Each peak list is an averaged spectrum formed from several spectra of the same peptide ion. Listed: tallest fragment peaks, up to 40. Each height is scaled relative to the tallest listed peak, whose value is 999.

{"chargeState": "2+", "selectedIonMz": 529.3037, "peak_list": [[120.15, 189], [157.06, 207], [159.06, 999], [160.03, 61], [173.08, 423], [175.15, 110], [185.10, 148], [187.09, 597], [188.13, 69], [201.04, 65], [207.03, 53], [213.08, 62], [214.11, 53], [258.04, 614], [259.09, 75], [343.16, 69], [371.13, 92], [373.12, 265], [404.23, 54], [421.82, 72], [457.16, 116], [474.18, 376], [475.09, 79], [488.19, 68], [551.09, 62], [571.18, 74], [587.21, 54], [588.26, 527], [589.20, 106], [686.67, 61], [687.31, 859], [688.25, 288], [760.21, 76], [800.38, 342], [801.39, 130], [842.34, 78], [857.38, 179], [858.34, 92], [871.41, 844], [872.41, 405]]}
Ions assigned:
y_1-H2O: 157.06
a_2: 159.06
y_1: 175.15
b_2: 187.09
b_3: 258.04
a_4: 343.16
b_4: 371.13
y_4-NH3: 457.16
y_4: 474.18
y_4 isotope: 475.09
y_5-NH3: 571.18
y_5: 588.26
y_5 isotope: 589.20
y_6: 687.31
y_6 isotope: 688.25
y_7: 800.38
y_7 isotope: 801.39
y_8: 871.41
y_8 isotope: 872.41
Best candidate: SVAIVNPTTR
Est. probability: 0.99
Intensity explained: 75%; Cleavages seen: 6 of 9; Taxon: Zea mays

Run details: Sample source (organism): Zea mays. Fragmentation method: HCD. The fragment scans are low resolution (about ±0.5 m/z).